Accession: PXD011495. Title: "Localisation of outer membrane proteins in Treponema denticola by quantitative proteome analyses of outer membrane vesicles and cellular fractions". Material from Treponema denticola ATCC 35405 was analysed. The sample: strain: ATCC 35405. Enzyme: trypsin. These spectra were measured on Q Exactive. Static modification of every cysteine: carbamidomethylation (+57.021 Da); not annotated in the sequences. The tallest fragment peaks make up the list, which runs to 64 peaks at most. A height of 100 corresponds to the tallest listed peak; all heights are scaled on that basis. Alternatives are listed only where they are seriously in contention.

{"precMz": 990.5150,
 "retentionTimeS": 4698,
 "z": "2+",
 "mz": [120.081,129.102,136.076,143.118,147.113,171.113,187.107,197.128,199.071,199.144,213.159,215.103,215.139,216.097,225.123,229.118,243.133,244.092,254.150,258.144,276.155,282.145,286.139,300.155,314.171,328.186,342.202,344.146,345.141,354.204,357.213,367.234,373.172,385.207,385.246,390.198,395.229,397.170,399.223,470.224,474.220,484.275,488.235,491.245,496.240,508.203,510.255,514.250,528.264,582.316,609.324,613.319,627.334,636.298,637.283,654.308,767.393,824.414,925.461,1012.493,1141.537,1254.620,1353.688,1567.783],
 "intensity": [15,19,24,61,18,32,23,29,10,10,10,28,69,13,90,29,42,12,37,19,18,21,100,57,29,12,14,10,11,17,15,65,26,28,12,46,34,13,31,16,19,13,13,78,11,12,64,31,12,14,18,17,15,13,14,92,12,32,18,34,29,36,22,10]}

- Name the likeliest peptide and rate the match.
  ELGIDVVIESTGIYTNEK
Confidence: 99%

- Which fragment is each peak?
  y1-18 = 129.102, imm(Y) = 136.076, int(LG-28) = 143.118, y1 = 147.113, int(LG) = 171.113, int(DV-28) = 187.107, int(VV) = 199.144, int(VI) = 213.159, int(DV) = 215.103, a2 = 215.139, int(TN) = 216.097, b2-18 = 225.123, int(ID) = 229.118, b2 = 243.133, int(NE) = 244.092, y2-18 = 258.144, y2 = 276.155, b3-18 = 282.145, int(GID) = 286.139, b3 = 300.155, int(DVV) = 314.171, int(IDV) = 328.186, int(VIE) = 342.202, int(TNE) = 345.141, y3-17 = 373.172, int(GIDV) = 385.207, y3 = 390.198, b4-18 = 395.229, int(LGID) = 399.223, y4-17 = 474.220, y4 = 491.245, int(YTNE) = 508.203, b5-18 = 510.255, b5 = 528.264, b6-18 = 609.324, b6 = 627.334, y5-18 = 636.298, y5-17 = 637.283, y5 = 654.308, y6 = 767.393, y7 = 824.414, y8 = 925.461, y9 = 1012.493, y10 = 1141.537, y11 = 1254.620, y12 = 1353.688, y14 = 1567.783

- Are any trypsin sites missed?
  Count: 0.

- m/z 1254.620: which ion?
  m/z 1254.620 corresponds to y11, i.e. the last 11 residues (IESTGIYTNEK), charge 1+.

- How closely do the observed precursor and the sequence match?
  Since the calculated m/z is 990.5122, the error works out to +2.8 ppm.